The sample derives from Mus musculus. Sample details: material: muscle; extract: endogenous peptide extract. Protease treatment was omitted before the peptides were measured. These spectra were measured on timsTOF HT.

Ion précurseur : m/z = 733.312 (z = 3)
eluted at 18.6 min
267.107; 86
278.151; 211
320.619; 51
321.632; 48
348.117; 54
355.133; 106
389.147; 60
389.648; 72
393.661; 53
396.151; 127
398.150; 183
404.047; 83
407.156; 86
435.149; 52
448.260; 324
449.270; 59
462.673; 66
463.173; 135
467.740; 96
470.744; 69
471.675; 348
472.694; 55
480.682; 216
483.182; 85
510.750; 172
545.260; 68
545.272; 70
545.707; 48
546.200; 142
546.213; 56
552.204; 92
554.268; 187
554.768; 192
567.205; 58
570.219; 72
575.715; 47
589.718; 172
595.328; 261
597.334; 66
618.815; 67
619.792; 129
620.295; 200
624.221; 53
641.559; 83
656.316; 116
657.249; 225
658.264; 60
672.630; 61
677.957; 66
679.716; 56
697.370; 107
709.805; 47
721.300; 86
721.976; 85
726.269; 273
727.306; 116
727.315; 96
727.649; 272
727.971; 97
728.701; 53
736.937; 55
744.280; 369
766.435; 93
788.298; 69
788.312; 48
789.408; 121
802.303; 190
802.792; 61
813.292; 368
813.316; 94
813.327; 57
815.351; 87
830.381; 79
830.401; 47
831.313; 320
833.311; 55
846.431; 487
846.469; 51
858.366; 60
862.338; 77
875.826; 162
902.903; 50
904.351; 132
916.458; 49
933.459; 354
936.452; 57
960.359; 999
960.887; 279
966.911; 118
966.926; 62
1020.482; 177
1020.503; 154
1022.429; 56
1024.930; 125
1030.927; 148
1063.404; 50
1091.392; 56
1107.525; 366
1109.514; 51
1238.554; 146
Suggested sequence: HEESSSSSEMSSSGGHFGLKM
Probability correct: 99%
Calculated monoisotopic mass: 2196.9052 Da; Share of listed intensity explained: 65%; Cleavages seen: 19 of 20; Taxon: Mus musculus; Measured neutral mass: 2196.914 Da; Order not fixed by the main ion series: G15-H16
Marked peaks: b9 at 960.359; y8 at 846.431; b7 at 744.280; b8-H2O at 813.292; y11 at 1107.525; y9 at 933.459; b9-H2O^2 at 471.675; y4 at 448.260; b8 at 831.313; b19^2 at 960.887; b7-H2O at 726.269; y5 at 595.328; b6 at 657.249; b9^2 at 480.682; y2 at 278.151; y11^2 isotope at 554.768; b16^2 at 802.303; y11^2 at 554.268; b11^2 at 589.718; y10^2 at 510.750; b17^2 at 875.826; y10 at 1020.503; y20^2 at 1030.927; y12 at 1238.554; b10^2 at 546.200; b18^2 at 904.351; y12^2 at 619.792; b3 at 396.151; b20^2 at 1024.930; y7 at 789.408; precursor-H2O^3 at 727.306; b5-H2O at 552.204; b2 at 267.107; b8-H2O^2 at 407.156; b4 at 483.182; b5 at 570.219; y11-H2O^2 at 545.260; y17^2 at 858.366; b10 at 1091.392; y20-NH3^2 at 1022.429; b12-H2O^2 at 624.221; a10 at 1063.404